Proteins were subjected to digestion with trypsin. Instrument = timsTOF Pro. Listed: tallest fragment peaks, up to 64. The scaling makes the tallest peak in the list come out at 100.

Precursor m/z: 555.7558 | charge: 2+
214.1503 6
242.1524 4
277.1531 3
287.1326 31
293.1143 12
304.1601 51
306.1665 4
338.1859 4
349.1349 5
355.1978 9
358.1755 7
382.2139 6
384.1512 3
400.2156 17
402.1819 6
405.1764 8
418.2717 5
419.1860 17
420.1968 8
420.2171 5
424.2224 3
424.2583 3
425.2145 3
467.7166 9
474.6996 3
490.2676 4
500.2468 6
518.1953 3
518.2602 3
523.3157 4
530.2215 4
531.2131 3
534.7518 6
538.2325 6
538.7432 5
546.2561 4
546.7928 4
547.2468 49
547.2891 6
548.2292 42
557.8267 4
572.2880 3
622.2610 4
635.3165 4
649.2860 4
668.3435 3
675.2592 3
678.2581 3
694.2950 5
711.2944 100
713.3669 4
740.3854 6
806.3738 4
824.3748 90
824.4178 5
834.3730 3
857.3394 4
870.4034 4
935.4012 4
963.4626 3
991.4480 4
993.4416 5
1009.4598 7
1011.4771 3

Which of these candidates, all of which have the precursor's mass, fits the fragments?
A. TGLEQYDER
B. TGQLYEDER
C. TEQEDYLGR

B, that is, TGQLYEDER. Matched b and y ion counts: 3 for A, 8 for B and 1 for C.

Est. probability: 0.99
Explained peaks: {"711.29": "y5", "824.37": "y6", "304.16": "y2", "547.25": "p-NH3++", "548.23": "y4", "287.13": "b3", "419.19": "y3", "400.22": "b4", "293.11": "internal YE", "467.72": "y7-H2O++", "1009.46": "y8", "935.40": "y7-NH3", "530.22": "y4-H2O", "991.45": "y8-H2O", "546.26": "b5-NH3", "806.37": "y6-H2O", "277.15": "internal LY"}